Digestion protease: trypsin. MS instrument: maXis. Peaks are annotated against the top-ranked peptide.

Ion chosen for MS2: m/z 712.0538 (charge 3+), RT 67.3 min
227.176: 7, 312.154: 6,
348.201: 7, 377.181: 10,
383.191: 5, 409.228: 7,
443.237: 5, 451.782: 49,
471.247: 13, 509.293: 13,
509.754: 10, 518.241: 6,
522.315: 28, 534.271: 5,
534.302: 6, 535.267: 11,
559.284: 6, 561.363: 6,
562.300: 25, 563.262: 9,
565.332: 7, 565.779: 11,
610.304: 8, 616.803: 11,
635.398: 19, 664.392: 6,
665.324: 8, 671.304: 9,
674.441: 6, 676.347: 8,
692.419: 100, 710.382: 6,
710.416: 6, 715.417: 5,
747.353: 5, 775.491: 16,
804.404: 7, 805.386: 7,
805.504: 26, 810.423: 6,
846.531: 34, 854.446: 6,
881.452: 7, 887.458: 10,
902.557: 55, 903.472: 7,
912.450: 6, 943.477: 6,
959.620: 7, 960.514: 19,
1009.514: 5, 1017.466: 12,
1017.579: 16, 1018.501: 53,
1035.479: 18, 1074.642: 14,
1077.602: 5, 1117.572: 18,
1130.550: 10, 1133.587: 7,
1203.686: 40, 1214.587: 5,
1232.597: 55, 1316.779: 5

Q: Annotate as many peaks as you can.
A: 409.23 -> y3, 522.32 -> y4, 635.40 -> y5, 692.42 -> y6, 805.50 -> y7, 902.56 -> y8, 451.78 -> y8^2, 1017.58 -> y9, 509.29 -> y9^2, 960.51 -> y17^2, 312.15 -> b3, 562.30 -> b5, 887.46 -> b8, 1018.50 -> b9, 509.75 -> b9^2, 1117.57 -> b10, 559.28 -> b10^2, 1232.60 -> b11, 616.80 -> b11^2, 665.32 -> b12^2, 1009.51 -> y18-NH3^2, 1214.59 -> b11-H2O, 854.45 -> b16-H2O^2, 534.30 -> a5, 227.18 -> internal IL, 348.20 -> internal PLH, 383.19 -> internal DPLG, 671.30 -> internal PDLMVD

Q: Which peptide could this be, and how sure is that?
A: VDPLHPDLMVDPLGILRPH
Certainty: 99%

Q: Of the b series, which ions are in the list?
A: b3, b5, b8, b9, b10, b11 and b12.

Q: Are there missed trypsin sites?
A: It has none.